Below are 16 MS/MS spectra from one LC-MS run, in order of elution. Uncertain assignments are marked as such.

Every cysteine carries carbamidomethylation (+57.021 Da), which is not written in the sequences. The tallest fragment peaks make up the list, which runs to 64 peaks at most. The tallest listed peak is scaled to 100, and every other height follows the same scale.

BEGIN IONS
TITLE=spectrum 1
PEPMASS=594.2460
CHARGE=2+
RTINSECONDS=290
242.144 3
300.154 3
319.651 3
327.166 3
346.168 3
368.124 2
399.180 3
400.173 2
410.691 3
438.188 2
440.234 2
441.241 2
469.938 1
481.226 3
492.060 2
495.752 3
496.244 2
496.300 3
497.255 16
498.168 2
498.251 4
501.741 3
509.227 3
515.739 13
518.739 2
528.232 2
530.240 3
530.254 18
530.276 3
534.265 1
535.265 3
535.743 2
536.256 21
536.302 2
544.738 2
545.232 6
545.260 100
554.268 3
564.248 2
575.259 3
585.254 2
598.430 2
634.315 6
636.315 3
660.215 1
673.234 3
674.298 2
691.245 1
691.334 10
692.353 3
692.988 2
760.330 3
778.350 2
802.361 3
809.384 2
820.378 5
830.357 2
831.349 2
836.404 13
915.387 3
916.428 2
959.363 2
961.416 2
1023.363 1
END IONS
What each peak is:
mz,ion
440.234,y3 +QHR
497.255,y4 +G
634.315,y5 +H
691.334,y6 +G
346.168,y6²⁺
820.378,y7 +E
410.691,y7²⁺
368.124,b3 +SS(ph)L
691.245,b6 +EGH
674.298,y6-NH3
802.361,y7-H2O
916.428,y8-NH3
501.741,y9-H3PO4²⁺
399.180,b4-H3PO4
673.234,b6-H2O
778.350,b8-H3PO4
915.387,b9-H3PO4
545.260,parent-H3PO4²⁺
585.254,parent-H2O²⁺
300.154,int LEG
Potential peptides:
1) SS(ph)LEGHGQHR (confidence 0.75)
2) S(ph)SLEGHGQHR (confidence 0.20)
These differ only in where the modification sits.

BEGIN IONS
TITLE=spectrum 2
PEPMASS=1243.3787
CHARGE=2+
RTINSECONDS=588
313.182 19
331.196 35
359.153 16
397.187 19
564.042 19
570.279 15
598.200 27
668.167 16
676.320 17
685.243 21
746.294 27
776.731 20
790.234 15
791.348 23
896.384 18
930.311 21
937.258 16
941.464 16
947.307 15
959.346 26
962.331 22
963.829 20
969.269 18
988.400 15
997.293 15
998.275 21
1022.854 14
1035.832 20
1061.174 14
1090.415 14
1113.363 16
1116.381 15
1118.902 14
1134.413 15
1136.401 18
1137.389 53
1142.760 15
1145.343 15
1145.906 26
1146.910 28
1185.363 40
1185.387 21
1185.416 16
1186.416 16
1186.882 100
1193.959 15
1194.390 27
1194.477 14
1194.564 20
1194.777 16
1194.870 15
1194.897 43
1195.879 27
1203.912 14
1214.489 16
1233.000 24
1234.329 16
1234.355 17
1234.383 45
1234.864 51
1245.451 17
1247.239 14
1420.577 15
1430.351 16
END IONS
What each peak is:
mz,ion
331.196,y3 +PSK
676.320,y6 +SEE
791.348,y7 +D
598.200,b5
685.243,b6 +S
313.182,y3-H2O
1090.415,y10-H3PO4
1194.390,parent-H3PO4²⁺
1234.383,parent-H2O²⁺
1234.864,parent-NH3²⁺
Potential peptides:
1) ESEHDSDESS(ph)DDDS(ph)DSEEPSK (confidence 0.35)
2) ESEHDSDES(ph)SDDDS(ph)DSEEPSK (confidence 0.35)
3) ESEHDS(ph)DESSDDDS(ph)DSEEPSK (confidence 0.10)
4) anything else (confidence 0.20)
These differ only in where the modification sits.

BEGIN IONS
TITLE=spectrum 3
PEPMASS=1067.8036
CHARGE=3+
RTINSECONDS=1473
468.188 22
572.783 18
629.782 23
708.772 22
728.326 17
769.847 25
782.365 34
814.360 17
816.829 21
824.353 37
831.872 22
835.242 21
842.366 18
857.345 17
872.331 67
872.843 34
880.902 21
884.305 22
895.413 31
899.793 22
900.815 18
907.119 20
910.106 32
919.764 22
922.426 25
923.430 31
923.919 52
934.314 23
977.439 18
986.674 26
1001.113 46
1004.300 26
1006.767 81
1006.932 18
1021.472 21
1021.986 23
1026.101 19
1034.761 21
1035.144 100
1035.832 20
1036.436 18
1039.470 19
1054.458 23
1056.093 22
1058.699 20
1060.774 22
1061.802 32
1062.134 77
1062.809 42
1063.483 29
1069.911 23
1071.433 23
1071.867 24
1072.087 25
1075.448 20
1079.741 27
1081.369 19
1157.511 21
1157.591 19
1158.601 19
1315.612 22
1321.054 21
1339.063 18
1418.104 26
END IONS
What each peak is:
mz,ion
468.188,y4
782.365,b9
923.430,b19²⁺
1021.472,b21²⁺ +PV
769.847,y15-H2O²⁺
1321.054,y26-H2O²⁺
814.360,b17-H2O²⁺
1035.144,parent-H3PO4³⁺
1061.802,parent-H2O³⁺
1062.134,parent-NH3³⁺
Potential peptides:
1) SPSPSSPAAVNHHSSSDISPVSNESTSSS(ph)PGK (confidence 0.20)
2) SPSPSSPAAVNHHSSSDISPVSNES(ph)TSSSPGK (confidence 0.15)
3) SPSPSSPAAVNHHSSSDISPVSNESTSS(ph)SPGK (confidence 0.05)
4) SPSPSSPAAVNHHSSSDISPVSNESTS(ph)SSPGK (confidence 0.05)
5) anything else (confidence 0.55)
These differ only in where the modification sits.

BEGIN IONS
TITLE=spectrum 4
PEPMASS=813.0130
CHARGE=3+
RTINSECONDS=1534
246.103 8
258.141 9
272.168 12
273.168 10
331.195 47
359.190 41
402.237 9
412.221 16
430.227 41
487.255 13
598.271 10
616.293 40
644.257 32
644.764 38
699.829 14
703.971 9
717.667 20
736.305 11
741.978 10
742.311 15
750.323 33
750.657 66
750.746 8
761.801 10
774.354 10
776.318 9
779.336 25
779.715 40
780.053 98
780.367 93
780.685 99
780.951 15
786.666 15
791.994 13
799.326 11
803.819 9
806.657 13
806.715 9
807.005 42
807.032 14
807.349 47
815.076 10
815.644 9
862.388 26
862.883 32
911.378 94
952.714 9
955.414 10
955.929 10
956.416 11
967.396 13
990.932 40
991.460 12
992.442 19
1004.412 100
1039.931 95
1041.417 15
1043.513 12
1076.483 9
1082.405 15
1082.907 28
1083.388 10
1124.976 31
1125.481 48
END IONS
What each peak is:
mz,ion
911.378,y15²⁺
1004.412,y17²⁺ +GE
1039.931,y18²⁺ +A
1124.976,y20²⁺ +GL
750.323,y20³⁺
779.336,y21³⁺ +S
359.190,b4
430.227,b5 +A
487.255,b6 +G
616.293,b7 +E
258.141,y2-H2O
862.388,y15-H3PO4²⁺
967.396,y16-NH3²⁺
955.414,y17-H3PO4²⁺
990.932,y18-H3PO4²⁺
412.221,b5-H2O
331.195,a4
402.237,a5
780.367,parent-H3PO4³⁺
807.005,parent-H2O³⁺
807.349,parent-NH3³⁺
750.657,y20³⁺ isotope
862.883,y15-H3PO4²⁺ isotope
1125.481,y20²⁺ isotope
Potential peptides:
1) TSGLAGEPEGELS(ph)KEDHENTEK (confidence 0.55)
2) anything else (confidence 0.45)

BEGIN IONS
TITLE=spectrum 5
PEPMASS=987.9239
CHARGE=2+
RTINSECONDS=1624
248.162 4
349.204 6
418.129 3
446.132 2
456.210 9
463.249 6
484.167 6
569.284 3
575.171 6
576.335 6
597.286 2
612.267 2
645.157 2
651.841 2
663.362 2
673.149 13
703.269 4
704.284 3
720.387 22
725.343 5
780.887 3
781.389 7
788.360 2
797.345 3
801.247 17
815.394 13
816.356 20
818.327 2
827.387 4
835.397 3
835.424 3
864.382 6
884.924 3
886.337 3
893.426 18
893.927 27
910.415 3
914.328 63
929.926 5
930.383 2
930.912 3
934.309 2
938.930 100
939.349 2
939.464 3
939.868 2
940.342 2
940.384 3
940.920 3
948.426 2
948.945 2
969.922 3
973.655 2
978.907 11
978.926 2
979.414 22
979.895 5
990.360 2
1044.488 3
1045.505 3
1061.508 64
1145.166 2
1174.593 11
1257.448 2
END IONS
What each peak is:
mz,ion
248.162,y2 +TK
349.204,y3 +T
463.249,y4 +N
576.335,y5 +L
663.362,y6 +S
720.387,y7 +G
835.424,y8 +D
1061.508,y10 +PE
1174.593,y11 +I
651.841,y12²⁺ +K
780.887,y14²⁺ +EE
864.382,y15²⁺ +S(ph)
673.149,b5
801.247,b6 +K
914.328,b7 +I
1044.488,y10-NH3
815.394,y15-H3PO4²⁺
446.132,b4-H3PO4
575.171,b5-H3PO4
703.269,b6-H3PO4
816.356,b7-H3PO4
645.157,a5
886.337,a7
938.930,parent-H3PO4²⁺
978.907,parent-H2O²⁺
979.414,parent-NH3²⁺
Potential peptides:
1) SCS(ph)EEKIPEDGSLNTTK (confidence 0.90)
2) S(ph)CSEEKIPEDGSLNTTK (confidence 0.10)
These differ only in where the modification sits.

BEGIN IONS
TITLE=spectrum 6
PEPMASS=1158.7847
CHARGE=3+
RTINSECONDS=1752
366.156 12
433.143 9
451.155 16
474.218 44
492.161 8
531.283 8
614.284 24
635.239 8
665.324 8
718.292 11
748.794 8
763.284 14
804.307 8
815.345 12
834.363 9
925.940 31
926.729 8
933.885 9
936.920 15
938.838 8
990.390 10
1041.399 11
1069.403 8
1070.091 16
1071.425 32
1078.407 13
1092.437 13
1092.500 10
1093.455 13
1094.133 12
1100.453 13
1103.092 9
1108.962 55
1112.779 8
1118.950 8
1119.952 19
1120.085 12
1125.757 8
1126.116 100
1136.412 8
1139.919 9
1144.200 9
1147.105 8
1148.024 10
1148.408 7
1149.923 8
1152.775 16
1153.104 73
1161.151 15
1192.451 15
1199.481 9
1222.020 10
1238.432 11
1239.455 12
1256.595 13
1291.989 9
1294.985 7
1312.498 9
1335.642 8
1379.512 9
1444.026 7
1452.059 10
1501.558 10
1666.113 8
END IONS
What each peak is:
mz,ion
474.218,y4
718.292,y6 +ED
1078.407,y10
1238.432,y11 +C
1148.408,y21²⁺
1291.989,y24²⁺ +SLS
1070.091,y30³⁺
1125.757,y31³⁺ +S(ph)
451.155,b4
635.239,b6 +PS
763.284,b7 +Q
1092.437,b10 +ESL
990.390,b18²⁺
1069.403,b20²⁺ +TG
1118.950,b21²⁺ +V
1139.919,y21-NH3²⁺
1199.481,y23-H3PO4²⁺
1239.455,y23-H2O²⁺
433.143,b4-H2O
665.324,b7-H3PO4
1222.020,b24-H3PO4²⁺
1312.498,b25-H2O²⁺
1452.059,b28-H3PO4²⁺
1126.116,parent-H3PO4³⁺
1152.775,parent-H2O³⁺
1153.104,parent-NH3³⁺
Potential peptides:
1) VS(ph)PSPSQESLSSSKS(ph)DTDTGVCSGTDEDPDDK (confidence 0.10)
2) VS(ph)PSPSQESLSSS(ph)KSDTDTGVCSGTDEDPDDK (confidence 0.10)
3) VS(ph)PSPSQESLSS(ph)SKSDTDTGVCSGTDEDPDDK (confidence 0.10)
4) VS(ph)PSPSQESLSSSKSDTDT(ph)GVCSGTDEDPDDK (confidence 0.10)
5) anything else (confidence 0.60)
These differ only in where the modification sits.

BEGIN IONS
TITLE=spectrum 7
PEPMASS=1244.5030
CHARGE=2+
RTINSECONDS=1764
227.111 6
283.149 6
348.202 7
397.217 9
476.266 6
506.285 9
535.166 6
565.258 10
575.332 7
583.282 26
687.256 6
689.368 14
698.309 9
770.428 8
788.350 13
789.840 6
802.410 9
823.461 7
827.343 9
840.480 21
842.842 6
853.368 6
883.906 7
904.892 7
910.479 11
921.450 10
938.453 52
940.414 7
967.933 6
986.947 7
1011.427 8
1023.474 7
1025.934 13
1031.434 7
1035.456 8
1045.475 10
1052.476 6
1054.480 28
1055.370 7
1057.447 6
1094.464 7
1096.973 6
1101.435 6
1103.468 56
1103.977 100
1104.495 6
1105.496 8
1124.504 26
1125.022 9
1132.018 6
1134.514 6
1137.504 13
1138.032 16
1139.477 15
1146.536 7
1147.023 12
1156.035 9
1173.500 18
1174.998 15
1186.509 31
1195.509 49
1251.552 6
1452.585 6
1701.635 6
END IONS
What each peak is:
mz,ion
227.111,y2 +AH
397.217,y4 +AV
583.282,y6 +GE
698.309,y7 +D
827.343,y8 +E
1701.635,y16
1103.468,y21²⁺
1052.476,b10
565.258,y6-H2O
1054.480,y21-H3PO4²⁺
1094.464,y21-H2O²⁺
689.368,b7-H3PO4
1035.456,b10-NH3
1195.509,parent-H3PO4²⁺
1103.977,y21²⁺ isotope
Potential peptides:
1) TT(ph)PPPGRPPAPS(ph)SEEEDGEAVAH (confidence 0.30)
2) TT(ph)PPPGRPPAPSS(ph)EEEDGEAVAH (confidence 0.30)
3) T(ph)TPPPGRPPAPSS(ph)EEEDGEAVAH (confidence 0.15)
4) T(ph)TPPPGRPPAPS(ph)SEEEDGEAVAH (confidence 0.15)
These differ only in where the modification sits.

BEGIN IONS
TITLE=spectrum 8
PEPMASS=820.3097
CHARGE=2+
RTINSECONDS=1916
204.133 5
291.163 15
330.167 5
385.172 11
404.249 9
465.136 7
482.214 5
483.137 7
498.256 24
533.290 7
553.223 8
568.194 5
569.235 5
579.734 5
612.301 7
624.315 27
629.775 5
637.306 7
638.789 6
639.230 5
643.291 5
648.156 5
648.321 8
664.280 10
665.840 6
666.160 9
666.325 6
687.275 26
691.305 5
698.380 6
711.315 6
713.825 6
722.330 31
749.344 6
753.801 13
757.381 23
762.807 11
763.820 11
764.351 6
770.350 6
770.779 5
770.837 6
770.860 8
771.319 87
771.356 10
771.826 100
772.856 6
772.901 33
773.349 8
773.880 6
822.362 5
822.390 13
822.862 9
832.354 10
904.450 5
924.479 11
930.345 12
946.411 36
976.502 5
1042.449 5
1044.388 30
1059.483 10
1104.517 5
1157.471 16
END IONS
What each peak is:
mz,ion
204.133,y2 +GK
291.163,y3 +S
404.249,y4 +L
533.290,y5 +E
648.321,y6 +D
930.345,y8 +S(ph)D
1044.388,y9 +N
1157.471,y10 +I
687.275,y12²⁺ +SE
832.354,y8-H3PO4
946.411,y9-H3PO4
1059.483,y10-H3PO4
385.172,b4-H3PO4
465.136,b4-H2O
498.256,b5-H3PO4
612.301,b6-H3PO4
771.319,parent-H3PO4²⁺
330.167,int SEI
771.826,parent-H3PO4²⁺ isotope
Potential peptides:
1) S(ph)VSEINS(ph)DDELSGK (confidence 0.95)

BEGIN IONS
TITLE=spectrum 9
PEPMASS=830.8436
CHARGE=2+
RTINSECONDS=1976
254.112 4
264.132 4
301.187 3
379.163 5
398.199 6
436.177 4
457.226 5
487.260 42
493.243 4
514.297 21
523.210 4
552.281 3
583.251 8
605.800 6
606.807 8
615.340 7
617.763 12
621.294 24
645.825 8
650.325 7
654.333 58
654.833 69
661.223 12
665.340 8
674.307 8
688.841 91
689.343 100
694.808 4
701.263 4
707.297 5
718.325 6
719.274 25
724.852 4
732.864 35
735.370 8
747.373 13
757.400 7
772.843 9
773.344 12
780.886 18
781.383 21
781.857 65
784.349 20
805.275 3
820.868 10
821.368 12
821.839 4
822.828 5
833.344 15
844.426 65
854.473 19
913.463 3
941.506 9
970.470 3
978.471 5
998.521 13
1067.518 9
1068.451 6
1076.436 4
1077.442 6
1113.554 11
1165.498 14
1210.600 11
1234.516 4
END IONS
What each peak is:
mz,ion
487.260,y4
650.325,y5 +Y
747.373,y6 +P
844.426,y7 +P
1068.451,y9 +GS(ph)
1165.498,y10 +P
583.251,y10²⁺
457.226,y8-H3PO4²⁺
970.470,y9-H3PO4
1067.518,y10-H3PO4
1234.516,y11-H3PO4
617.763,y11-H3PO4²⁺
674.307,y12-H3PO4²⁺
398.199,b5-H3PO4
552.281,b7-H3PO4
719.274,b8-H3PO4
1076.436,b11-H3PO4
781.857,parent-H3PO4²⁺
821.839,parent-H2O²⁺
Potential peptides:
1) AGSIS(ph)PGS(ph)PPYPQSR (confidence 0.99)

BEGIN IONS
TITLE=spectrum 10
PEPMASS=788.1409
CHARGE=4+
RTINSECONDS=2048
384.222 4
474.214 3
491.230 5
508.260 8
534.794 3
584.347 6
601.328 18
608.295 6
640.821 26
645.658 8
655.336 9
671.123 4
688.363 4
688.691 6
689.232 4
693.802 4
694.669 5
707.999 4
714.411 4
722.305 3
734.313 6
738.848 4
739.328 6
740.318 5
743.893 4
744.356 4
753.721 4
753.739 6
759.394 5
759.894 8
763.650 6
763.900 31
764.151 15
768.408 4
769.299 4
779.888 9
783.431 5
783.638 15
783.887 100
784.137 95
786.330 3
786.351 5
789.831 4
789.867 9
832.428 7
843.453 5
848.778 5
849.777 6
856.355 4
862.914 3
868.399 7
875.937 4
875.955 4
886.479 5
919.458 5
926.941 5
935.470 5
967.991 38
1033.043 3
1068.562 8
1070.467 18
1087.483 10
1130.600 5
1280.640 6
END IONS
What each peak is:
mz,ion
601.328,y5
714.411,y6 +L
843.453,y7 +E
1068.562,y10 +GPA
534.794,y10²⁺
1280.640,y12 +PD
640.821,y12²⁺
832.428,y16²⁺
875.955,y17²⁺ +S
919.458,y18²⁺ +S
967.991,y19²⁺ +P
645.658,y19³⁺
688.363,y20³⁺ +K
753.739,y22³⁺ +PV
848.778,y25³⁺ +PTS
1087.483,b10
608.295,b11²⁺ +K
935.470,b18²⁺
694.669,b20³⁺ +PD
508.260,b5-H3PO4
786.330,b7-H2O
1070.467,b10-NH3
862.914,b17-NH3²⁺
886.479,b18-H3PO4²⁺
926.941,b18-NH3²⁺
763.650,parent-H3PO4⁴⁺
783.638,parent-H2O⁴⁺
783.887,parent-NH3⁴⁺
384.222,int PASK
688.691,y20³⁺ isotope
784.137,parent-NH3⁴⁺ isotope
Potential peptides:
1) QGRPS(ph)PTSPVKPSSPASKPDGPAELPLTDR (confidence 0.65)
2) QGRPSPTS(ph)PVKPSSPASKPDGPAELPLTDR (confidence 0.20)
3) anything else (confidence 0.15)
These differ only in where the modification sits.

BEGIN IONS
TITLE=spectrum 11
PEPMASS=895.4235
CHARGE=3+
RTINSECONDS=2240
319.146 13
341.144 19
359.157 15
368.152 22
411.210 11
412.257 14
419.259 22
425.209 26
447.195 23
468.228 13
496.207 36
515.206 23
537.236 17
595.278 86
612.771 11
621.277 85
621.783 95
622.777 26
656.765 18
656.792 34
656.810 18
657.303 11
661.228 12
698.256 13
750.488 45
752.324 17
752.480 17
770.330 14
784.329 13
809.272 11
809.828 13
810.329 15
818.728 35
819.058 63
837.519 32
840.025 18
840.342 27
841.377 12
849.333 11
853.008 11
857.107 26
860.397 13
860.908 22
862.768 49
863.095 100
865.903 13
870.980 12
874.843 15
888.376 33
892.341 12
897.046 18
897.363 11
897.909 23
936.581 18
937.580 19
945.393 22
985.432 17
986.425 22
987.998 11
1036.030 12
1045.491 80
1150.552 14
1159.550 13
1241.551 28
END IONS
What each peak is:
mz,ion
412.257,y4
750.488,y7 +PLK
837.519,y8 +S
419.259,y8²⁺
936.581,y9 +V
860.397,y16²⁺
1045.491,y20²⁺
818.728,y23³⁺ +HQV
368.152,b3 +TEH
496.207,b4 +Q
595.278,b5 +V
874.843,b16²⁺
1150.552,y22-NH3²⁺
862.768,parent-H3PO4³⁺
819.058,y23³⁺ isotope
937.580,y9 isotope
Potential peptides:
1) TEHQVPSSVSS(ph)PDDAMVSPLKPAPK (confidence 0.45)
2) TEHQVPSSVS(ph)SPDDAMVSPLKPAPK (confidence 0.35)
3) TEHQVPSS(ph)VSSPDDAMVSPLKPAPK (confidence 0.05)
4) anything else (confidence 0.15)
These differ only in where the modification sits.

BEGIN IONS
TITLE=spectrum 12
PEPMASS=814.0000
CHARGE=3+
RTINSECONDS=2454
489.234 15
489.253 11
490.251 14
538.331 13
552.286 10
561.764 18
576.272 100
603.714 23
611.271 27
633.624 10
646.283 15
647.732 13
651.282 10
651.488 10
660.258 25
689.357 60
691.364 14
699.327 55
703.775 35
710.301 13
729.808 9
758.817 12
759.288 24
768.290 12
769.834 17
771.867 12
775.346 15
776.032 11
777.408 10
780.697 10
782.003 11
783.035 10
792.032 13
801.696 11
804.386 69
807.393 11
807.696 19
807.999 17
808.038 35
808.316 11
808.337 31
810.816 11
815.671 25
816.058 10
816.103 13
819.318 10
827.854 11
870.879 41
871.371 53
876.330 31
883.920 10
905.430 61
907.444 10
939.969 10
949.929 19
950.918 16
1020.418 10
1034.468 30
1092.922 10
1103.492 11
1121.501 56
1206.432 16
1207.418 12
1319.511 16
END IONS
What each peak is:
mz,ion
489.234,y4
576.272,y5 +S
689.357,y6 +I
804.386,y7 +D
905.430,y8 +T
1034.468,y9 +E
1121.501,y10 +S
710.301,b6
1206.432,b10
603.714,b10²⁺
1319.511,b11 +L
660.258,b11²⁺
703.775,b12²⁺ +S
768.290,b13²⁺ +E
876.330,b15²⁺ +TD
1103.492,y10-H2O
611.271,b11-H3PO4²⁺
759.288,b13-H2O²⁺
769.834,b14-H3PO4²⁺
807.999,parent-H2O³⁺
808.337,parent-NH3³⁺
Potential peptides:
1) DLDTHQVS(ph)DDLSETDISNEAR (confidence 0.85)
2) DLDT(ph)HQVSDDLSETDISNEAR (confidence 0.05)
These differ only in where the modification sits.

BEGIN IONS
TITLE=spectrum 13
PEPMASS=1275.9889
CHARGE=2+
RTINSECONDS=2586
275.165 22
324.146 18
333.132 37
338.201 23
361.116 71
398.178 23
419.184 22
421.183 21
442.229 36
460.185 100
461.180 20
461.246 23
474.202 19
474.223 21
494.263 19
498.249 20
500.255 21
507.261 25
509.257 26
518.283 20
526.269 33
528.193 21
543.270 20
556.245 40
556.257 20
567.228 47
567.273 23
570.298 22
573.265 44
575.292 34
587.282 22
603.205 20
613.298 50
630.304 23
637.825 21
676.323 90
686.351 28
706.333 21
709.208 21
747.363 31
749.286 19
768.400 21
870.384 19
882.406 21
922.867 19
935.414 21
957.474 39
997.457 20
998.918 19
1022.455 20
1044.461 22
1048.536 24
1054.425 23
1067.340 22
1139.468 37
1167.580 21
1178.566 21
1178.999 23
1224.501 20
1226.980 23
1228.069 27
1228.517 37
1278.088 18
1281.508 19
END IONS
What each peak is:
mz,ion
676.323,y6
747.363,y7 +A
935.414,y9 +GM
1022.455,y10 +S
1224.501,y12 +SD
361.116,b3 +DNM
460.185,b4 +V
573.265,b5 +L
686.351,b6 +I
556.245,b5-NH3
Potential peptides:
1) DNMVLIDS(ph)DDESDSGMASQADQK (confidence 0.70)
2) DNMVLIDSDDES(ph)DSGMASQADQK (confidence 0.20)
These differ only in where the modification sits.

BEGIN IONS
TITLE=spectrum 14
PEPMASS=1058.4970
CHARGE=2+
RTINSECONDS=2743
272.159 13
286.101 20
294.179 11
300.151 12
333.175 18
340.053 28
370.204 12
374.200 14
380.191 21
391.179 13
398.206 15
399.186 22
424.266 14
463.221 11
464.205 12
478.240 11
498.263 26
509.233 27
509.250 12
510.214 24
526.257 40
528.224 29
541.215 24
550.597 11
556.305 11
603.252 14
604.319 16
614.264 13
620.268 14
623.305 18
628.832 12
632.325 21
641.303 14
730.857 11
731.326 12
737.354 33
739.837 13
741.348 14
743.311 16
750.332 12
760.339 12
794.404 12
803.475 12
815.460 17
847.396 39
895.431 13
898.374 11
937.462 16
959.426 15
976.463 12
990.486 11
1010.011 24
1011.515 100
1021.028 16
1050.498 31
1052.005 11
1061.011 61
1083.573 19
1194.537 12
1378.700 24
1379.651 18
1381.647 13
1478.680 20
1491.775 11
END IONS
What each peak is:
mz,ion
333.175,y3 +EGK
604.319,y6 +SLA
1379.651,y13
398.206,b5
526.257,b6 +Q
623.305,b7 +P
737.354,b8 +N
1194.537,y11-NH3
380.191,b5-H2O
509.233,b6-NH3
370.204,a5
498.263,a6
Potential peptides:
1) GPSGVQPNPAETS(ph)PISLAEGK (confidence 0.75)
2) GPSGVQPNPAET(ph)SPISLAEGK (confidence 0.10)
3) anything else (confidence 0.15)
These differ only in where the modification sits.

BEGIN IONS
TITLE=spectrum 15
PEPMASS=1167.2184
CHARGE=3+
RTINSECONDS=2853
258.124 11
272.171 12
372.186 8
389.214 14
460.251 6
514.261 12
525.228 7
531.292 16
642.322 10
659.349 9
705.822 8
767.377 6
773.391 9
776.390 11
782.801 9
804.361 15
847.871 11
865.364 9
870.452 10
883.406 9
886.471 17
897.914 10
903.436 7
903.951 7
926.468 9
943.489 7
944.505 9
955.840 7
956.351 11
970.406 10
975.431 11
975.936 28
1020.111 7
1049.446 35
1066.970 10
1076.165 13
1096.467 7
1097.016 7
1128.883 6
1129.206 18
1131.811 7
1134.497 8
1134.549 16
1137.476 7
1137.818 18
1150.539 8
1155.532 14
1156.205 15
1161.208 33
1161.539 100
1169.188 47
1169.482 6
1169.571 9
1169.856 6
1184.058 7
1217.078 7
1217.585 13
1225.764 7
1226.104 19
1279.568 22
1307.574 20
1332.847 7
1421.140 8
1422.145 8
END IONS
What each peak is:
mz,ion
272.171,y2 +PR
865.364,y7
1049.446,y9 +PS
525.228,y9²⁺
804.361,y15²⁺
847.871,y16²⁺ +S
975.431,y19²⁺ +PAS
1307.574,y27²⁺
1421.140,y29²⁺ +NL
389.214,b3 +QFI
460.251,b4 +A
531.292,b5 +A
659.349,b6 +Q
773.391,b7 +N
886.471,b8 +L
943.489,b9 +G
903.436,b19²⁺
1169.571,b25²⁺
1226.104,b26²⁺ +L
767.377,y7-H3PO4
258.124,b2-H2O
372.186,b3-NH3
514.261,b5-NH3
642.322,b6-NH3
926.468,b9-NH3
1217.078,b26-H2O²⁺
1217.585,b26-NH3²⁺
1134.549,parent-H3PO4³⁺
1161.208,parent-H2O³⁺
1161.539,parent-NH3³⁺
Potential peptides:
1) QFIAAQNLGPASGHGTPASSPSSSSLPSPMS(ph)PTPR (confidence 0.55)
2) QFIAAQNLGPASGHGTPASSPSSSSLPSPMSPT(ph)PR (confidence 0.30)
These differ only in where the modification sits.

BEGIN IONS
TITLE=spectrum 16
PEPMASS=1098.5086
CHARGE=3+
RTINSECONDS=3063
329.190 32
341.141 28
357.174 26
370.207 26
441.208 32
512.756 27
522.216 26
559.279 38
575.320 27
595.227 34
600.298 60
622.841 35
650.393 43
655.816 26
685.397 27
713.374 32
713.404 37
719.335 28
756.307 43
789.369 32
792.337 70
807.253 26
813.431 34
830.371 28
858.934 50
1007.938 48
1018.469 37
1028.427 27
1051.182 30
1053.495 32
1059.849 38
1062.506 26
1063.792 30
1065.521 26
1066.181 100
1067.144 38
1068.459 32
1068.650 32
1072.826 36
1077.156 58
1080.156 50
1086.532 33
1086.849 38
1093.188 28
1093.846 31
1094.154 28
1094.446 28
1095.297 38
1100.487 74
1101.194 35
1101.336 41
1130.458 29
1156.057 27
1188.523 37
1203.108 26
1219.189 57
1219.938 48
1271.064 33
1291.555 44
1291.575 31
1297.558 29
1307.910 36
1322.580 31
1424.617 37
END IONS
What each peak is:
mz,ion
792.337,y7
1188.523,y11
756.307,y13²⁺ +RS(ph)
1068.459,y19²⁺
600.298,b5
713.404,b6 +L
1053.495,b19²⁺
Potential peptides:
1) M(ox)PLLELGGETTPPLSTERS(ph)PEAVGSECPSR (confidence 0.45)
2) M(ox)PLLELGGETTPPLS(ph)TERSPEAVGSECPSR (confidence 0.10)
3) anything else (confidence 0.45)
These differ only in where the modification sits.

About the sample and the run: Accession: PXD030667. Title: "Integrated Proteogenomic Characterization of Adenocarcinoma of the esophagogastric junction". Sample source (organism): Homo sapiens. Proteogenomic study of adenocarcinoma of the esophagogastric junction (AEG), profiling the proteome and phosphoproteome of tumor tissues and paired normal adjacent tissues from 103 untreated patients. Tumor versus normal differences and proteomic subtypes of tumors were examined. Enzyme: trypsin. Spectrometer: autoflex.